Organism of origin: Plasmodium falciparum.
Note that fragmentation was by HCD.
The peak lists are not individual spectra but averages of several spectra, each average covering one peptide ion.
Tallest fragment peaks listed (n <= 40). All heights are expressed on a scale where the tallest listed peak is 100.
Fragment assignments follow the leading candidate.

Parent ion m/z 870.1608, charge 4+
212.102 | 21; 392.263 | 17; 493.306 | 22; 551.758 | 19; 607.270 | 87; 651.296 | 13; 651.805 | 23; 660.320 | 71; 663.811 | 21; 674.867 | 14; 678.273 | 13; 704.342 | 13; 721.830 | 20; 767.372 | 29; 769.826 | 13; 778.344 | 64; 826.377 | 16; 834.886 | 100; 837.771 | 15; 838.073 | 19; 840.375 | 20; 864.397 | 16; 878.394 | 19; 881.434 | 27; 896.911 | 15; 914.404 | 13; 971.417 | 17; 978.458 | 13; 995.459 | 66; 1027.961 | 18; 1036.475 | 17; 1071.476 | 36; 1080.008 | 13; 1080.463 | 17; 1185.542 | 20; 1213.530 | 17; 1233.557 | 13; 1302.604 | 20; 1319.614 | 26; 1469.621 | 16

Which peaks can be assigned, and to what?
392.26 y2 +TK[+144.1021], 493.31 y3 +T, 767.37 y5 +NC[+57.0215], 881.43 y6 +N, 995.46 y7 +N, 1319.61 y10 +PNI, 660.32 y10++, 840.38 b6, 971.42 b7 +M, 1213.53 b9 +NQ, 607.27 b9++, 663.81 b10++ +L, 778.34 b12++ +DN, 834.89 b13++ +I, 878.39 b14++ +S, 1036.48 b17++ +SQT, 1080.01 b18++ +S, 1185.54 b20++ +PN, 864.40 y6-NH3, 978.46 y7-NH3, 1302.60 y10-NH3, 651.30 y10-H2O++, 651.81 y10-NH3++, 896.91 y15-NH3++, 769.83 b12-NH3++, 826.38 b13-NH3++, 1027.96 b17-NH3++, 1071.48 b18-NH3++, 1233.56 b21-NH3++, 212.10 int PN

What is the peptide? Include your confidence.
[+144.1021]-HINTDDMNQLDNISSQTSPNINNNC[+57.0215]TTK[+144.1021]
Confidence: almost certain, 99%

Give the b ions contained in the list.
b6, b7, b9, b10, b12, b13, b14, b17, b18 and b20.

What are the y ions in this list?
y2, y3, y5, y6, y7 and y10.

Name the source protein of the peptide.
Uncharacterized protein PF07_0021 (PF07_0021, Q8IC19), residues 156 to 183.